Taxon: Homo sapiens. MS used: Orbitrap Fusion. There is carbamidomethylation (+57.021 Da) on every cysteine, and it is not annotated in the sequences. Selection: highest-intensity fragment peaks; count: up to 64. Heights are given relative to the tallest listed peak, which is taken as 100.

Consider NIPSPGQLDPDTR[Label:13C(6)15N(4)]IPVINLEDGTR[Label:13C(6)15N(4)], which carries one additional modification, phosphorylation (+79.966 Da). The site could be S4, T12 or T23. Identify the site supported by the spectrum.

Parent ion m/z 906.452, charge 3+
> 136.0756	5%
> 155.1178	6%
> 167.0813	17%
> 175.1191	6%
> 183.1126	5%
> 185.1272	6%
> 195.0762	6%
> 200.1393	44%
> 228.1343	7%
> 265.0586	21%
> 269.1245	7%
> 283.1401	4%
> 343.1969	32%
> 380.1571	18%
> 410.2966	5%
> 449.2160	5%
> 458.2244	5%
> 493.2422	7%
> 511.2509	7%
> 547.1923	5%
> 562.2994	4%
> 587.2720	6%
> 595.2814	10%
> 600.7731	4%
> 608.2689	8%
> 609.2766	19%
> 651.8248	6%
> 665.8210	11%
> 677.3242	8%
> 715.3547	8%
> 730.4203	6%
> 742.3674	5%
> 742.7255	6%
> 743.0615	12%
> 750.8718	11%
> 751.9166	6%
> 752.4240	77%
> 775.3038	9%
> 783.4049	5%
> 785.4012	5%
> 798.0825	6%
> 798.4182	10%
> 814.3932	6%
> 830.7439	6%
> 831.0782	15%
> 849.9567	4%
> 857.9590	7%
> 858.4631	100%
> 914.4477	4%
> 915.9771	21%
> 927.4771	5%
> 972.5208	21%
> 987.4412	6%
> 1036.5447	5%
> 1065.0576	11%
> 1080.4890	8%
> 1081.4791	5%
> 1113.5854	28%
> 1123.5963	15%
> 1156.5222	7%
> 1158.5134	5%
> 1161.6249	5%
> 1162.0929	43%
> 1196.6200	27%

ion(s): y13++ at 752.4240, y15++ at 858.4631 and y20++ at 1113.5854 | fits: S4 | does not fit: T12. A modification at S4 accounts for y3+ at 343.1969, y13++ at 752.4240 and y15++ at 858.4631, whereas one at T23 does not. With the modification at S4, the peptide reads NIPS[Phospho]PGQLDPDTR[Label:13C(6)15N(4)]IPVINLEDGTR[Label:13C(6)15N(4)].

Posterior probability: 0.99
Annotation: y1+ at 185.1272, y3+ at 343.1969, y4+ at 458.2244, y5+ at 587.2720, y7+ at 814.3932, y8+ at 927.4771, y10+ at 1123.5963, y10++ at 562.2994, y13++ at 752.4240, y15++ at 858.4631, y16++ at 915.9771, y17++ at 972.5208, y18++ at 1036.5447, y19++ at 1065.0576, y20++ at 1113.5854, y22+++ at 830.7439, b2+ at 228.1343, y15-NH3++ at 849.9567, y22-H3PO4++ at 1196.6200, b10-H2O+ at 1081.4791, a2+ at 200.1393, PS[Phospho] internal at 265.0586, PGQ internal at 283.1401, PGQLD internal at 511.2509, PS[Phospho]PGQ internal at 547.1923, y22+++ isotope at 831.0782